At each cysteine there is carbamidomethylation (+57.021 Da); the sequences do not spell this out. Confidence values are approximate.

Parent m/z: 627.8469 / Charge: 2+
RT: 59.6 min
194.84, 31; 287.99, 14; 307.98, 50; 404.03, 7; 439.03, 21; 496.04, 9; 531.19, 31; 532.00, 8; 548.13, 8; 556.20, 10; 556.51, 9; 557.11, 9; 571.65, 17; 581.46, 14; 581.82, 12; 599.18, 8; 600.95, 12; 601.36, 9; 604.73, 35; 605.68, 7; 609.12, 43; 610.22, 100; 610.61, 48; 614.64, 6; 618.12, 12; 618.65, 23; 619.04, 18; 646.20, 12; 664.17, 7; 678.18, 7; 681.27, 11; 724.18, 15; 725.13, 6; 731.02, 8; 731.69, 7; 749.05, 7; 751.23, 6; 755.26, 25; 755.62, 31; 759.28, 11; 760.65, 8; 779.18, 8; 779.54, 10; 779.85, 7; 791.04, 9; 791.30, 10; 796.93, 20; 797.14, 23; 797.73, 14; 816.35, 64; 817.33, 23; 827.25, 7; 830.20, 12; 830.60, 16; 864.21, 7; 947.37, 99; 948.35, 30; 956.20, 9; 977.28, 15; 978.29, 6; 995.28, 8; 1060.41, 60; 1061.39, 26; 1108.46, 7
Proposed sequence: GHIMGLDTGLLK
How sure: confident
Also possible: n/a
Mods: none; Theoretical neutral mass: 1253.6802 Da; Intensity explained: 50%; Cleavages seen: 9 of 11; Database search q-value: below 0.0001; Observed mass: 1253.679 Da; Residues whose order the peaks leave open: T8-L10
Annotated peaks:
- 947.37: y9
- 816.35: y8
- 1060.41: y10
- 307.98: b3
- 609.12: b6
- 531.19: y5
- 194.84: b2
- 948.35: y9+i
- 1061.39: y10+i
- 817.33: y8+i
- 618.65: precursor-H2O²⁺
- 439.03: b4
- 977.28: b10-H2O
- 724.18: b7
- 646.20: y6
- 759.28: y7
- 496.04: b5
- 995.28: b10
- 599.18: y11²⁺
- 532.00: y5+i
- 1108.46: b11
- 864.21: b9-H2O
- 978.29: b10-H2O+i
- 725.13: b7+i

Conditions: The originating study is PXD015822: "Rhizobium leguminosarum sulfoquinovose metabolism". Derived from Rhizobium cf. leguminosarum. Conditions of this sample: material: whole cell lysate; treatment: sulfoquinovose. Cleaved with trypsin. These are CID spectra acquired on LTQ Orbitrap Elite. Low-resolution MS/MS; allow 0.5 m/z on fragment masses.